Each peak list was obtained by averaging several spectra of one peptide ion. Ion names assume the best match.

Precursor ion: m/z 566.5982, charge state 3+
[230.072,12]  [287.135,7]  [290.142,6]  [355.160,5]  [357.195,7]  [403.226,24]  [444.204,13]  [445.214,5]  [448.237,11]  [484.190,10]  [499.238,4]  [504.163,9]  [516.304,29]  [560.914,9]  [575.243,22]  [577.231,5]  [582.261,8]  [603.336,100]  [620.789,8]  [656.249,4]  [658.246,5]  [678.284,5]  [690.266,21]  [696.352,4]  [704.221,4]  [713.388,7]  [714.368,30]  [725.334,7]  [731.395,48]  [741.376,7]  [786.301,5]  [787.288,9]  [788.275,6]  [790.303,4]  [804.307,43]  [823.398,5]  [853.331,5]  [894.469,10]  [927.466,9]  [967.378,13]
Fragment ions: 290.142: y2; 403.226: y3; 516.304: y4; 603.336: y5; 731.395: y6; 894.469: y7; 444.204: b4; 575.243: b5; 690.266: b6; 804.307: b7; 967.378: b8; 484.190: b8²⁺; 713.388: y6-H2O; 714.368: y6-NH3; 357.195: y6-H2O²⁺; 355.160: b3-H2O; 786.301: b7-H2O; 787.288: b7-NH3; 560.914: precursor-NH3³⁺; 230.072: DN internal; 445.214: b4+i
Hits:
  DKEAMDNYQSLLDR | 0.99
Calculated monoisotopic mass: 1696.7726 Da
Share of listed intensity explained: 78%
Bonds covered: 9 of 13
Residues whose order the peaks leave open: D1-A4, D13-R14

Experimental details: Taxon: Zea mays. Acquired with CID fragmentation.